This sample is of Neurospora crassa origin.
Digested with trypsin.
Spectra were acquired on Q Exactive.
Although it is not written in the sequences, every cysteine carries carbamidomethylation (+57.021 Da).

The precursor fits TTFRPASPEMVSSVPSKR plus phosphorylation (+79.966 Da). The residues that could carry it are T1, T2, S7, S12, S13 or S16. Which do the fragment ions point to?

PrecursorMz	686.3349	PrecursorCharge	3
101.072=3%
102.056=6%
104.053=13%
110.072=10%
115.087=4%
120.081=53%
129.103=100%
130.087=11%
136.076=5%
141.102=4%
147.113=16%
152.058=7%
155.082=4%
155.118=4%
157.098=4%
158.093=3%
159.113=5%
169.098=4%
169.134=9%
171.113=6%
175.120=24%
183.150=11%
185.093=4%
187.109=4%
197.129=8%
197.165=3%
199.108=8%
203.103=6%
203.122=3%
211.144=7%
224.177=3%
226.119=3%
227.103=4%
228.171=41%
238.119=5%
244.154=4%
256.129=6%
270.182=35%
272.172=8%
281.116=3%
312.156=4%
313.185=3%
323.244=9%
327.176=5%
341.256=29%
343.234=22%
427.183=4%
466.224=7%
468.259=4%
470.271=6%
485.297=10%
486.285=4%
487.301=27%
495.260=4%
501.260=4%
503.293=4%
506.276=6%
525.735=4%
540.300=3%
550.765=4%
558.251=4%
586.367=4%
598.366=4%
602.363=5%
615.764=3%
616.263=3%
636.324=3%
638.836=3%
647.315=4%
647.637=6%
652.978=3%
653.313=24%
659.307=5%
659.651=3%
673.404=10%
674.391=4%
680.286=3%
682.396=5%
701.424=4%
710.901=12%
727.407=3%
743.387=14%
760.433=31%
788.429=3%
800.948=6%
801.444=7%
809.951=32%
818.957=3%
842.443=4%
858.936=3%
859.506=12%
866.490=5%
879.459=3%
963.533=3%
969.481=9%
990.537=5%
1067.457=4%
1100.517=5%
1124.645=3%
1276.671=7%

Answer: S7 (TTFRPAS(ph)PEMVSSVPSKR). b(2) at 203.103 and b(4) at 506.276: consistent with S7, not with T2. The signal assigned to y(7) at 760.433, y(8) at 859.506 and y(9) at 990.537 is compatible with S7 and not with S12. The signal assigned to b(2) at 203.103 and b(4) at 506.276 is compatible with S7 and not with T1.

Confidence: high
Explained peaks:
102.056: imm E
104.053: imm M
120.081: imm F
158.093: y(1)-NH3
175.120: y(1)
185.093: b(2)-H2O
203.103: b(2)
244.154: y(4)²⁺
470.271: y(4)-NH3
487.301: y(4)
506.276: b(4)
550.765: b(10)-H3PO4²⁺
586.367: y(5)
673.404: y(6)
743.387: b(7)-H3PO4
760.433: y(7)
859.506: y(8)
969.481: b(9)-H3PO4
990.537: y(9)
1067.457: b(9)
1100.517: b(10)-H3PO4